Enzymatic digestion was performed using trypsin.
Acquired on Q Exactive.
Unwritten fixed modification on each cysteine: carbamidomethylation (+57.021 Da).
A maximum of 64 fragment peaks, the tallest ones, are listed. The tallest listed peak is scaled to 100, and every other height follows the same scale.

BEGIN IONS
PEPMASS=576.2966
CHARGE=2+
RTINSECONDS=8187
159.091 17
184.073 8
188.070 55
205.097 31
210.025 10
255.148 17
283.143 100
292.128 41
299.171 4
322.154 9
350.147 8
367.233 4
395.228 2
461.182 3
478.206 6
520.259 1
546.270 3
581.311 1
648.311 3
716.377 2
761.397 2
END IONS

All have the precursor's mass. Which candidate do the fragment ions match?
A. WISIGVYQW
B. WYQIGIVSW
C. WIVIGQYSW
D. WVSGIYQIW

The peptide is WYQIGIVSW (B).

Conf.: very high
Ion assignments:
y2	292.128
y1	205.097
immonium W	159.091
a2	322.154
b2	350.147
b3	478.206
int. QIG	299.171
b3-NH3	461.182
b5	648.311
b6	761.397